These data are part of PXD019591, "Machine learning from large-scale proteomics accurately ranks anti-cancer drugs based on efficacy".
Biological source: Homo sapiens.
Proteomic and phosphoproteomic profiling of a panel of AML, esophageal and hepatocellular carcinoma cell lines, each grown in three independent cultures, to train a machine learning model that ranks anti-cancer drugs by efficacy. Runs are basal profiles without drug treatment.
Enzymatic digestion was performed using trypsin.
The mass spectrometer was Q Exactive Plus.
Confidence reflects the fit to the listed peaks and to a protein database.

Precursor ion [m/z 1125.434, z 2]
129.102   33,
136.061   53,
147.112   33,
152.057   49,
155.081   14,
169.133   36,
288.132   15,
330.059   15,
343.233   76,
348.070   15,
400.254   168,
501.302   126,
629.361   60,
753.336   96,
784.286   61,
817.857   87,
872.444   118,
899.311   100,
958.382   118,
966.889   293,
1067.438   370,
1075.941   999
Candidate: FAS[+79.9663]DDEHDEHDENGATGPVK
Match confidence: high
Mods: phosphorylation on S3
Formula: C89H129N26O41P
Matched intensity: 33%
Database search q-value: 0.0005
Protein's organism: Homo sapiens
Observed mass: 2248.853 Da
Annotated peaks:
129.102   33 y1-18,
136.061   53 n/a,
147.112   33 y1,
152.057   49 n/a,
155.081   14 n/a,
169.133   36 n/a,
288.132   15 b3-98,
330.059   15 n/a,
343.233   76 y3,
348.070   15 n/a,
400.254   168 y4,
501.302   126 y5,
629.361   60 y7,
753.336   96 y14(2+),
784.286   61 b7-98,
817.857   87 y15(2+),
872.444   118 y9,
899.311   100 b8-98,
958.382   118 n/a,
966.889   293 n/a,
1067.438   370 n/a,
1075.941   999 n/a